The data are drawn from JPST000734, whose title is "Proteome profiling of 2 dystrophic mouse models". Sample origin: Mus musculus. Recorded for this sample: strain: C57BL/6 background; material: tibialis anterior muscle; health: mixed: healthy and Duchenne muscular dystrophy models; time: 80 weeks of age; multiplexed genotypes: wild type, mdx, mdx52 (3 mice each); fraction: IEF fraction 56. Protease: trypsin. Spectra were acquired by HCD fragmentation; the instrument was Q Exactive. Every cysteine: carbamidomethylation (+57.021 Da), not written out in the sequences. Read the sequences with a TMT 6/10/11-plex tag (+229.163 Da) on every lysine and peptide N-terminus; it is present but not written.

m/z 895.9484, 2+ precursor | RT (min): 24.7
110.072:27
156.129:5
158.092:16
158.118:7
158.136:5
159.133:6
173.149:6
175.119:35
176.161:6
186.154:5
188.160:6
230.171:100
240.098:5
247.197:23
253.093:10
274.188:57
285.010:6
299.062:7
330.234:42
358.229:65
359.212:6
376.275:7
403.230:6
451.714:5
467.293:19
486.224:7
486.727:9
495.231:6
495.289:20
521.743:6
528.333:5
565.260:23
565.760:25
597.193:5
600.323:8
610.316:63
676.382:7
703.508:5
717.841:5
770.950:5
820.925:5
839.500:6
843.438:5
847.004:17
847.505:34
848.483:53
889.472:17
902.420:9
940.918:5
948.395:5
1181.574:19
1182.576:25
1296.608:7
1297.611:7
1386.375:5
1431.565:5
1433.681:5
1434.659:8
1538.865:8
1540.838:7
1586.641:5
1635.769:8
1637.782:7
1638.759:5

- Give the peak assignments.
  230.17,tag ion
358.23,b1
610.32,b3
274.19,y2
330.23,a1
175.12,y1
110.07,H immonium
1182.58,y10 isotope
565.76,b8-H2O 2+ isotope
565.26,b8-H2O 2+
495.29,b2
1181.57,y10
467.29,a2
889.47,y8
158.09,y1-NH3
253.09,internal HD
902.42,b5
1297.61,y11 isotope
486.22,b6-H2O 2+
1296.61,y11
521.74,b7-H2O 2+
403.23,y3
495.23,b6 2+
1433.68,y12

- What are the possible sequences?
  QHDYESASLQEVR
Confidence in the match: 99%
Competing matches: none close